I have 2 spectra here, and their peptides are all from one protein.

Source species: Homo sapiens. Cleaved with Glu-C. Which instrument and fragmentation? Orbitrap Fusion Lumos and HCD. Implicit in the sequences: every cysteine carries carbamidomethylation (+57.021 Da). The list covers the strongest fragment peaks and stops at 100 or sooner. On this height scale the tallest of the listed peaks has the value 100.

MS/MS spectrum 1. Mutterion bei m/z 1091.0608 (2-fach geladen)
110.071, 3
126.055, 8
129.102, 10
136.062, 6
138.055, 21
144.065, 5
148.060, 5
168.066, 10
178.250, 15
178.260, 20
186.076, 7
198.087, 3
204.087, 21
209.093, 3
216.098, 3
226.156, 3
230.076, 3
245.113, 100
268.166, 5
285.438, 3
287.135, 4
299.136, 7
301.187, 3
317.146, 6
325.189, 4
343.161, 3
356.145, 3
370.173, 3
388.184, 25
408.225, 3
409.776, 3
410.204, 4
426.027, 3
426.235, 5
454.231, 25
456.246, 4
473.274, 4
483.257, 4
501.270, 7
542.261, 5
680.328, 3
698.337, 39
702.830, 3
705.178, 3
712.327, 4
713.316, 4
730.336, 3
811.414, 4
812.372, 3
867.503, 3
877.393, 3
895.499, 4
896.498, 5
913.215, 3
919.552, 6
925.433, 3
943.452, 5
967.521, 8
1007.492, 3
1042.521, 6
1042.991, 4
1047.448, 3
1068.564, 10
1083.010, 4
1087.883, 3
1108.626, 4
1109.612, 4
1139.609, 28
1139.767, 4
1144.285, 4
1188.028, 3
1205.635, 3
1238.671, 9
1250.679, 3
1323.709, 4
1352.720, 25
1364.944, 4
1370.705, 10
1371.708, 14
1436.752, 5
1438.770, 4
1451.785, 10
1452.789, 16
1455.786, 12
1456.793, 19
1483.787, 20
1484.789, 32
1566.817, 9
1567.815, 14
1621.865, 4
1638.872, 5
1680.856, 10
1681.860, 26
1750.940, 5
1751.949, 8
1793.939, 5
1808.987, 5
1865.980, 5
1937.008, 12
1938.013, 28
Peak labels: 148.06 y1, 245.11 y2, 698.34 y7, 811.41 y8, 967.52 y9, 1068.56 y10, 1139.61 y11, 1238.67 y12, 1352.72 y13, 1451.79 y14, 1566.82 y15, 1680.86 y16, 1793.94 y17, 317.15 b3, 388.18 b4, 501.27 b5, 730.34 b7, 943.45 b9, 1042.52 b10, 1370.71 b13, 1483.79 b14, 1750.94 b17, 1937.01 b19, 356.15 y3-H2O, 680.33 y7-H2O, 299.14 b3-H2O, 370.17 b4-H2O, 483.26 b5-H2O, 712.33 b7-H2O, 713.32 b7-NH3, 812.37 b8-NH3, 925.43 b9-H2O, 473.27 a5, 1455.79 a14, 198.09 SQ-H2O internal, 216.10 SQ internal, 230.08 ND internal, 268.17 LPG internal, 287.14 SQA internal, 325.19 PGLG internal, 343.16 LND internal, 454.23 PGLGE internal, 1371.71 b13 iso1, 1452.79 y14 iso1, 1456.79 a14 iso1, 1484.79 b14 iso1, 1567.82 y15 iso1, 1751.95 b17 iso1
Proposed sequence: TSQALNDVNVATRLPGLGEPE, 0.99

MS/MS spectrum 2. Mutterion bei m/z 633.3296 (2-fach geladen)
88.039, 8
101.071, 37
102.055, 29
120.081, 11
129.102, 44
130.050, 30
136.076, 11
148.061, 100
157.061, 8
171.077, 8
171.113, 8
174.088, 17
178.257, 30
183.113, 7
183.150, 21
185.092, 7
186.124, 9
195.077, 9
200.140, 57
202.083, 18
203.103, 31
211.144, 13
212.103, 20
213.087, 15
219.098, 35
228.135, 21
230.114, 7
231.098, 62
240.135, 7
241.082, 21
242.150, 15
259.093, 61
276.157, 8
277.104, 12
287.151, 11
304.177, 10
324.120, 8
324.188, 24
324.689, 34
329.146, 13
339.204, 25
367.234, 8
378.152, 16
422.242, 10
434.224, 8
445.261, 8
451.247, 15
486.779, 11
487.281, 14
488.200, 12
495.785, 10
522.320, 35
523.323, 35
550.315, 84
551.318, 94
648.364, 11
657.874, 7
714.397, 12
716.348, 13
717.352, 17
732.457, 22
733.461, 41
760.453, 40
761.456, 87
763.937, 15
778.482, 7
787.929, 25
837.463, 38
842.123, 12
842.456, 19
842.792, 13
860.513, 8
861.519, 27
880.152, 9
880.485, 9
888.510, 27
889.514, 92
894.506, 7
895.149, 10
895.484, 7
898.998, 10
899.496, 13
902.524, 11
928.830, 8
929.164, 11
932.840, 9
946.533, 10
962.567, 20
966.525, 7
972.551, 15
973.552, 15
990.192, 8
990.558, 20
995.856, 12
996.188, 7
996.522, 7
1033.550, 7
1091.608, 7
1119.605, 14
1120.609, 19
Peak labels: 148.06 y1, 277.10 y2, 378.15 y3, 716.35 y6, 304.18 b2, 451.25 b3, 550.32 b4, 324.19 b5^2, 760.45 b6, 888.51 b7, 130.05 y1-H2O, 259.09 y2-H2O, 488.20 y4-H2O, 287.15 b2-NH3, 434.22 b3-NH3, 522.32 a4, 732.46 a6, 860.51 a7, 339.20 PIQ internal, 101.07 Imm-Q, 102.06 Imm-E, 120.08 Imm-F
Proposed sequence: FRFVPIQTEE, 0.99

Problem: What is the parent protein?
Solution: Band 4.1-like protein 5 (EPB41L5, Q9HCM4).

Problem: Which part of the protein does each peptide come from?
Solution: FRFVPIQTEE (187-196), TSQALNDVNVATRLPGLGEPE (476-496).

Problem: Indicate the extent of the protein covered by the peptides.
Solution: Coverage 4% (31/733 residues).